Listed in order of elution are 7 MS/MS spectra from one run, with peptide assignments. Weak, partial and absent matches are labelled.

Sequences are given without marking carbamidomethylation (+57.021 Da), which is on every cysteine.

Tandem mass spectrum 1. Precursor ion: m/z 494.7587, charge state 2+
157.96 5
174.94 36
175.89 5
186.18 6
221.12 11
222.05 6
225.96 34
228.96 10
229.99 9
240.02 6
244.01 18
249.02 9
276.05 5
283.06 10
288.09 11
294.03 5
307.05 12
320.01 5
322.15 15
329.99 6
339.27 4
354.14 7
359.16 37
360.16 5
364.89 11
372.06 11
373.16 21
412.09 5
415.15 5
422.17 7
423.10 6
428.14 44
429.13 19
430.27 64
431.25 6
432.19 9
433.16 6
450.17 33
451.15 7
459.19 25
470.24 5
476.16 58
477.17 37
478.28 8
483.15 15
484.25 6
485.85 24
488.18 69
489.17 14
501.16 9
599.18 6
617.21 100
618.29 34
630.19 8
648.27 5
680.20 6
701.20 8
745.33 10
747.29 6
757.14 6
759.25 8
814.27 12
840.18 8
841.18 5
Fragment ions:
  157.96 y1-NH3
  174.94 y1
  225.96 b3-H2O
  244.01 b3
  288.09 y2
  354.14 b4-H2O
  359.16 y3
  360.16 y3+i
  372.06 b4
  373.16 y6²⁺
  459.19 y8²⁺
  470.24 y4-H2O
  483.15 b5-H2O
  484.25 b5-H2O+i
  485.85 precursor-H2O²⁺
  488.18 y4
  489.17 y4+i
  501.16 b5
  599.18 y5-H2O
  617.21 y5
  618.29 y5+i
  630.19 b6
  701.20 b7
  745.33 y6
  814.27 b8
Leading candidate: AGDKEEAIR - 0.99

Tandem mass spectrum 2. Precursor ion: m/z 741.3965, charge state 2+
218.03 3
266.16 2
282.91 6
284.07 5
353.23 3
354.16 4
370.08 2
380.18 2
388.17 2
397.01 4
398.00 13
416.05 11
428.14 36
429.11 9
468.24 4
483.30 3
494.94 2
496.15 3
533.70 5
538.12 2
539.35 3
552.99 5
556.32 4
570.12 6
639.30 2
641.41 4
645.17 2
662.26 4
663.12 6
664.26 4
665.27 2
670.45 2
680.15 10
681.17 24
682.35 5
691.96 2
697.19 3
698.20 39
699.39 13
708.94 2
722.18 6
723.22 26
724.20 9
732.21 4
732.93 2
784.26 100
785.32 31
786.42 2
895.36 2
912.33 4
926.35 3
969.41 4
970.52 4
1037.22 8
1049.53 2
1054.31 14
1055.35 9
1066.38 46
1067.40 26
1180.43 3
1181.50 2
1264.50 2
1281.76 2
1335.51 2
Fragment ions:
  218.03 y2
  388.17 a4
  398.00 b4-H2O
  416.05 b4
  428.14 y4
  429.11 y4+i
  496.15 b5-NH3
  533.70 y10²⁺
  538.12 y5-H2O
  556.32 y5
  570.12 b6
  680.15 b7-H2O
  681.17 b7-NH3
  682.35 b7-NH3+i
  698.20 b7
  699.39 b7+i
  732.21 precursor-H2O²⁺
  784.26 y7
  785.32 y7+i
  895.36 y8-NH3
  912.33 y8
  926.35 b9
  969.41 y9
  1054.31 b10
  1055.35 b10+i
  1066.38 y10
  1067.40 y10+i
  1180.43 y11
  1181.50 y11+i
  1335.51 b13
Leading candidate: VTTNPGQPMQPIAK - 0.99

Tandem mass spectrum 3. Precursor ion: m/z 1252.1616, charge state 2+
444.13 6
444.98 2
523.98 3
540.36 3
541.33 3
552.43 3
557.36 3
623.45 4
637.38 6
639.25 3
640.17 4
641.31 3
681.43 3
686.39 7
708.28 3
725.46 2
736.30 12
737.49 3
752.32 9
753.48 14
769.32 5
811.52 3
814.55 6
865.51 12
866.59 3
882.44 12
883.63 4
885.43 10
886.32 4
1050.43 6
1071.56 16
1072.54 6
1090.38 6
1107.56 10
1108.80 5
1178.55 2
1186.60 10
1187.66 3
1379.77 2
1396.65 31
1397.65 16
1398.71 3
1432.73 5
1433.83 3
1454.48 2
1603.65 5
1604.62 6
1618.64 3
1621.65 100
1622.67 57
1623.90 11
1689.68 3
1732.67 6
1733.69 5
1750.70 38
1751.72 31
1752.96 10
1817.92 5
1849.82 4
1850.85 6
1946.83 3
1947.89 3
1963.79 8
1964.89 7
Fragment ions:
  444.13 y4
  444.98 y4+i
  557.36 y5
  637.38 b6-NH3
  686.39 y6
  725.46 a7
  736.30 b7-NH3
  737.49 b7-NH3+i
  753.48 b7
  811.52 y15²⁺
  814.55 y7
  865.51 b8-NH3
  866.59 b8-NH3+i
  882.44 b8
  883.63 b8+i
  885.43 y8
  886.32 y8+i
  1071.56 y10
  1072.54 y10+i
  1090.38 b10-NH3
  1107.56 b10
  1186.60 y11 or b11-H2O
  1379.77 y13-NH3
  1396.65 y13
  1397.65 y13+i
  1432.73 b13
  1433.83 b13+i
  1603.65 y15-H2O
  1604.62 y15-NH3
  1618.64 b15
  1621.65 y15
  1622.67 y15+i
  1689.68 b16
  1732.67 y16-H2O
  1750.70 y16
  1751.72 y16+i
  1817.92 b17
  1849.82 y17
  1963.79 y18
  1964.89 y18+i
Leading candidate: IAELLNVEPQPLDGEAQELTPAR - 0.50 or IAELLNVEPQPLDGEAQEITPAR - 0.50

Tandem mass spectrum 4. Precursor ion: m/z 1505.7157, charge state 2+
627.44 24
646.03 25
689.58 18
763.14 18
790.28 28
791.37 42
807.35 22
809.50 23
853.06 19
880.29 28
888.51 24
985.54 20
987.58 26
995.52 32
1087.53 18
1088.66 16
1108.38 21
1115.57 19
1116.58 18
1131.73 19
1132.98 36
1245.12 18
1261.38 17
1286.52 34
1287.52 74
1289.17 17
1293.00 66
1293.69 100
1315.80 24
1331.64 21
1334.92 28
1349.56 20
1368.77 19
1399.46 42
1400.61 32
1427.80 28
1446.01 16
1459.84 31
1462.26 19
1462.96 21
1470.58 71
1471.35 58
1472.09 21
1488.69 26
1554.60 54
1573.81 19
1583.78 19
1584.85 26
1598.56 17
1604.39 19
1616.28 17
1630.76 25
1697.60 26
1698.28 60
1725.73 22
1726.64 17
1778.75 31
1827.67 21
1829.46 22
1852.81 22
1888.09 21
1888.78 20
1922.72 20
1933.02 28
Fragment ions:
  646.03 y6
  809.50 y7
  880.29 y8
  995.52 y9
  1286.52 y11
  1293.00 y23²⁺
  1399.46 y12
  1400.61 y12+i
  1470.58 y13
  1583.78 y14
  1697.60 y15
  1922.72 y17-H2O
Leading candidate: VYYPAPFMTNENLALYQDAYEIGAEK - 0.90

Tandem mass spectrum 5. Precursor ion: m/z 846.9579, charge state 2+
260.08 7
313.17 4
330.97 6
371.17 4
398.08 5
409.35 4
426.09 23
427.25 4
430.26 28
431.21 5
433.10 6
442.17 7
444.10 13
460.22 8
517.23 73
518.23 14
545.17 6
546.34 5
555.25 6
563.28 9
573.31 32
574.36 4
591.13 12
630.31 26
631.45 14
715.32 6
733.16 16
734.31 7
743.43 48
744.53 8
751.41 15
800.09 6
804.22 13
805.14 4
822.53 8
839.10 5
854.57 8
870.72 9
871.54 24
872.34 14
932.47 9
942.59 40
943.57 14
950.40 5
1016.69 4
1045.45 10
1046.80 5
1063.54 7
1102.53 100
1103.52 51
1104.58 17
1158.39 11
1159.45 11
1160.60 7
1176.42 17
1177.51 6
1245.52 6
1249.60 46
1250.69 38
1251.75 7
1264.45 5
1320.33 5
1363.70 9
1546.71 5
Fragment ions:
  260.08 y2
  313.17 b4-H2O
  330.97 b4
  426.09 b5-H2O
  427.25 b5-H2O+i
  430.26 y4
  431.21 y4+i
  444.10 b5
  517.23 y5
  518.23 y5+i
  563.28 a6
  573.31 b6-H2O
  574.36 b6-H2O+i
  591.13 b6
  630.31 y6
  631.45 y6+i
  733.16 b7-H2O
  734.31 b7-H2O+i
  743.43 y7
  744.53 y7+i
  751.41 b7
  804.22 b8-H2O
  805.14 b8-H2O+i
  854.57 y8-NH3
  871.54 y8
  872.34 y8+i
  942.59 y9
  943.57 y9+i
  950.40 b9
  1045.45 b10-H2O
  1063.54 b10
  1102.53 y10
  1103.52 y10+i
  1158.39 b11-H2O
  1159.45 b11-NH3
  1160.60 b11-NH3+i
  1176.42 b11
  1177.51 b11+i
  1245.52 b12-H2O
  1249.60 y11
  1250.69 y11+i
  1546.71 b15
Leading candidate: GTGDLFCAQLISGLLK - 0.99

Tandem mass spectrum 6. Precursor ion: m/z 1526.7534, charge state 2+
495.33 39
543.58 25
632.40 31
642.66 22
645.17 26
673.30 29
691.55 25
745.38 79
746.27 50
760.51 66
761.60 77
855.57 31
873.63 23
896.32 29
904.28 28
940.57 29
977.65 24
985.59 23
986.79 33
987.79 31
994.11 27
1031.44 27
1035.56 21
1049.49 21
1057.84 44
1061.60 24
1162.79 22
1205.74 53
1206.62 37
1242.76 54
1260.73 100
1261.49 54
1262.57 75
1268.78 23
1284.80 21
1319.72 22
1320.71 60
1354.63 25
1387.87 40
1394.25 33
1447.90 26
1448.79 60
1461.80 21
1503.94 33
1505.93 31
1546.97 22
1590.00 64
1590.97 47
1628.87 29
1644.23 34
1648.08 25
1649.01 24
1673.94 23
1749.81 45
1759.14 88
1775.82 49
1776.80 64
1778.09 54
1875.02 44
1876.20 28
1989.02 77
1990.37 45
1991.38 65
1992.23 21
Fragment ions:
  673.30 y6
  745.38 b7-NH3
  760.51 y7
  873.63 y8
  904.28 b8-H2O
  986.79 y9
  1057.84 y10
  1319.72 y12
  1447.90 y13
  1648.08 y15
  1649.01 y15+i
  1775.82 y16
  1776.80 y16+i
  1875.02 y17
  1876.20 y17+i
  1989.02 y18
Leading candidate: QTGCAMLCAANVQEAQDFALISQIATLK - 0.90

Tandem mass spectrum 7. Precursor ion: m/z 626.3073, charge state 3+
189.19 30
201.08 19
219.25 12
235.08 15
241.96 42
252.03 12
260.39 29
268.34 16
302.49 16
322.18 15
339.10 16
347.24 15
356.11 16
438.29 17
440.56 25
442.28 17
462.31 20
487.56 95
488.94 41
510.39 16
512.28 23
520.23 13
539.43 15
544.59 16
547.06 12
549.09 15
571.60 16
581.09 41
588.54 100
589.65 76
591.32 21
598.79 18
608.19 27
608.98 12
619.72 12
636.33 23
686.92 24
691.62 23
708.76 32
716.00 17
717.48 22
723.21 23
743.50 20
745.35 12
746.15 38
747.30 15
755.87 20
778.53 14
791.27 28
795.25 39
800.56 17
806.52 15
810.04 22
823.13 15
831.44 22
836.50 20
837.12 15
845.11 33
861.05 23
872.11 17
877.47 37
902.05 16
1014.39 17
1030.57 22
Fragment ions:
  201.08 b2-H2O
  219.25 b2
  487.56 b8²⁺
  488.94 y4
  544.59 b9²⁺
  581.09 y10²⁺
  708.76 y12²⁺
  717.48 b6
Leading candidate: AM[Oxidation]LEQQAWIGLMDQAR - 0.35 or AMLEQQAWIGLM[Oxidation]DQAR - 0.20 or something unlisted - 0.45

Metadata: Biological source: Escherichia coli. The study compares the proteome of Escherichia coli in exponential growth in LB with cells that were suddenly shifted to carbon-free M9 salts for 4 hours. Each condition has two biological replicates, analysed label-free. Sample conditions: material: cells. Protease: trypsin. For these measurements the instrument was LTQ Orbitrap Elite and fragmentation was done by CID. Fragment tolerance: 0.5 m/z.